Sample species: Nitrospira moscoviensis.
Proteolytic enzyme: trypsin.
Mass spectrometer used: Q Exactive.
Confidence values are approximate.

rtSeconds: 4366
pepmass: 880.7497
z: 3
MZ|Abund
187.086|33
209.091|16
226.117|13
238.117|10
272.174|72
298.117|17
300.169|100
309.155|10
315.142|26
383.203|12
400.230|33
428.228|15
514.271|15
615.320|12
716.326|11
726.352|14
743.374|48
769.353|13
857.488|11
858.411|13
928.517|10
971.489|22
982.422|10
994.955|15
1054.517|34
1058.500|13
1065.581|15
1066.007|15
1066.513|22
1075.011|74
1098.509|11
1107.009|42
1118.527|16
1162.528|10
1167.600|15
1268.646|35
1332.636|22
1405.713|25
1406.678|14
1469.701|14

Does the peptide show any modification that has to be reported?
Yes, as follows: carbamidomethylation on C10 and oxidation on M15.

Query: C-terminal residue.
Arginine (R)

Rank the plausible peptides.
- LWQPGAGGMC[Carbamidomethyl]LHTIM[Oxidation]LDQTNPQR (prob. 99%)

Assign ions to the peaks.
400.23 y3 +PQR | 514.27 y4 +N | 615.32 y5 +T | 743.37 y6 +Q | 858.41 y7 +D | 971.49 y8 +L | 1118.53 y9 +M[Oxidation] | 1332.64 y11 +TI | 1469.70 y12 +H | 1058.50 y19++ | 1107.01 y20++ +P | 300.17 b2 +LW | 428.23 b3 +Q | 383.20 y3-NH3 | 726.35 y6-NH3 | 1167.60 y10-CH4SO | 1405.71 y12-CH4SO | 1075.01 y20-CH4SO++ | 1098.51 y20-NH3++ | 1162.53 y21-NH3++ | 272.17 a2 | 226.12 int. QP | 315.14 int. WQ

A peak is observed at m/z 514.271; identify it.
m/z 514.271 represents y4, namely the last 4 residues (NPQR), charge 1+.

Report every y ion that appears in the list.
y3, y4, y5, y6, y7, y8, y9, y11, y12, y19 and y20.

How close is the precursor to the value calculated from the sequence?
The error is -5.1 ppm, given a calculated m/z of 880.7542.

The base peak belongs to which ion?
m/z 300.169 is labelled b2, which refers to the first 2 residues (LW), charge 1+.